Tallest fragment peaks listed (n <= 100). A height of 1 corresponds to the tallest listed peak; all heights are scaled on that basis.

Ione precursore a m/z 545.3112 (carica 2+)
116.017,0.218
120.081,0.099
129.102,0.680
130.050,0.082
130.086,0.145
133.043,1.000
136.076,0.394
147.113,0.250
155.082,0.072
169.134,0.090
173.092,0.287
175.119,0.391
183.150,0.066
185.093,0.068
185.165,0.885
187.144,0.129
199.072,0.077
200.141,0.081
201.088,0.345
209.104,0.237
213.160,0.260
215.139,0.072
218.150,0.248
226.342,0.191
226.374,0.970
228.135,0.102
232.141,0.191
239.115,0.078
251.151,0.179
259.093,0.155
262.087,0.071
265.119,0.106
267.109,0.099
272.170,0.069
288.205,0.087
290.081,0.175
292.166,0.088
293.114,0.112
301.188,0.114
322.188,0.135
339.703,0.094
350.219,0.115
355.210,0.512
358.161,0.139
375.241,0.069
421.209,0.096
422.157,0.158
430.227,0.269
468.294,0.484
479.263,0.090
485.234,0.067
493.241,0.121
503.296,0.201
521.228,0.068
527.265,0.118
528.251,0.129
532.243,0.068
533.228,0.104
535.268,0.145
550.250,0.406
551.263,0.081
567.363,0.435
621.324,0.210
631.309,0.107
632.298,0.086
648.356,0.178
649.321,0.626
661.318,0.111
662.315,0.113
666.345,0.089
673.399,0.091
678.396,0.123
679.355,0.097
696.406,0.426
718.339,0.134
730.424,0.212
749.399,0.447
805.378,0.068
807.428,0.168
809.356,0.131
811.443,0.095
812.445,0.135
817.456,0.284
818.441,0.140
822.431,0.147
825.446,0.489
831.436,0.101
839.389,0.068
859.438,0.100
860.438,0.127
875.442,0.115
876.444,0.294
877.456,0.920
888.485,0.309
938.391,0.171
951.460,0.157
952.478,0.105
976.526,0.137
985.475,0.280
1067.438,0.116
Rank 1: IVQTLC(+57.02)TVR [99%]
Modified residues: carbamidomethylation on C6; Calculated monoisotopic mass: 1088.6012 Da; Precursor error: +6.1 ppm; Explained intensity: 24%; Cleavages seen: 7 of 8; Protein match: Atypical kinase COQ8B, mitochondrial (COQ8B, Q96D53); Order not fixed by the main ion series: T7-V8
Interpreted peaks: Imm-C(cam) (133.043), y7 (877.456), a2 (185.165), y6 (749.399), y1 (175.119), y7-H2O 2+ (430.227), b2 (213.160), y5 (648.356), y4 (535.268), y8 (976.526), y7-NH3 (860.438), y7-H2O (859.438), y3 (375.241)
Another precursor seems to contribute: KYEEVC(+57.02)EEVLHAK [z=3] - y1 (147.113), y2 (218.150), b2 (292.166), y3 (355.210), b3 (421.209), y4 (468.294), b4 (550.250), y5 (567.363), b5 (649.321), y6 (696.406), b6 (809.356), y7 (825.446), b7 (938.391), y8 (985.475), b8 (1067.438)

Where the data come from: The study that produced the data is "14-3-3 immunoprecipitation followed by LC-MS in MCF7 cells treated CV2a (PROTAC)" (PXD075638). The origin of the sample is Homo sapiens. Pan-14-3-3 antibody immunoprecipitation from 1 mg lysate on protein A/G magnetic beads, on-bead trypsin digestion, C18 desalting; nanoLC C18 50 cm, 68 min gradient, Orbitrap Exploris 480, DDA HCD positive mode. Conditions of this sample: strain: MCF7; material: cells; extract: pan-14-3-3 immunoprecipitation. The digest was prepared with trypsin. Recorded with HCD fragmentation (instrument: Orbitrap Exploris 480).